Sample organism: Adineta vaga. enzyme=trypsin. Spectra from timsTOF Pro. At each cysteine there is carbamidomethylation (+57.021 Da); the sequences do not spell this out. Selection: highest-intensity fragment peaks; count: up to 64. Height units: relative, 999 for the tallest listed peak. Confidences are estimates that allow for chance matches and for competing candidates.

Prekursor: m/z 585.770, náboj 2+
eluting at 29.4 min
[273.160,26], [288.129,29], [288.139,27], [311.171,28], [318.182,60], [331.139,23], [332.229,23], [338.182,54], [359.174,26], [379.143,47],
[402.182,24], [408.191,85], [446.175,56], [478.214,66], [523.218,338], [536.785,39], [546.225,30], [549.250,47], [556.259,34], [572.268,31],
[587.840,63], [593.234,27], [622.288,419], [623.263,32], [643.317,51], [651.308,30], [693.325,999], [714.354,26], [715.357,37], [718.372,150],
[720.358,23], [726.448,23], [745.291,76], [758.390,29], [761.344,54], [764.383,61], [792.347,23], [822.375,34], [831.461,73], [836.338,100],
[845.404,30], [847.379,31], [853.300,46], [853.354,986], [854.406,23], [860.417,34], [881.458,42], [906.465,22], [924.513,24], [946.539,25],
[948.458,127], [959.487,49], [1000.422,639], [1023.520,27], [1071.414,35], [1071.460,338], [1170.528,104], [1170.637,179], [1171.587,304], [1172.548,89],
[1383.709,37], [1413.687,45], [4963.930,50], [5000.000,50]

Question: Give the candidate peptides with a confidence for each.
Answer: {"VAFCAVDCTK": "99%"}

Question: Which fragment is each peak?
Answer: 318.182 [b3], 379.143 [int. AFC], 408.191 [y3], 478.214 [b4], 523.218 [y4], 549.250 [b5], 622.288 [y5], 693.325 [y6], 853.354 [y7], 1000.422 [y8], 1071.460 [y9], 1170.528 [precursor]

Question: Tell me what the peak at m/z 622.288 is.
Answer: m/z 622.288, ion y5, the last 5 residues (VDCTK), charge 1+.